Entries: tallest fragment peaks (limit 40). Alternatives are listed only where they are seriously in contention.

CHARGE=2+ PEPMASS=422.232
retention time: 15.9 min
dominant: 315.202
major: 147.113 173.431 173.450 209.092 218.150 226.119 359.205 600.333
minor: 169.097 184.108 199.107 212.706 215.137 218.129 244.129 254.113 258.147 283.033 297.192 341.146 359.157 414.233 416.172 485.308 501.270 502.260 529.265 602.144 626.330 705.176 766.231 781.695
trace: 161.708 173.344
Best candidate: DKDGIPAK, near certain
Modifications: none; Chemical formula: C36H62N10O13; Matched intensity: 65%; Bonds covered: 6 of 7; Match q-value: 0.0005; Source protein: Large ribosomal subunit protein uL2 (rplB, Q18CG3); Location: 70-77; Species: Clostridioides difficile
Matched peaks: 315.20 = y3 | 147.11 = y1 | 226.12 = b2-H2O | 600.33 = y6 | 218.15 = y2 | 244.13 = b2 | 485.31 = y5 | 169.10 = int. PA | 501.27 = a5 | 529.27 = b5 | 297.19 = y3-H2O | 359.16 = b3 | 414.23 = int. KDGI | 341.15 = b3-H2O | 416.17 = b4

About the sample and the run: Taxon: Clostridioides difficile 630. Experimental condition: strain: 630; material: cell lysate; extract: RNA-bait pull-down eluate (streptavidin beads). For digestion, trypsin was used. Recorded with HCD fragmentation (instrument: Orbitrap Fusion).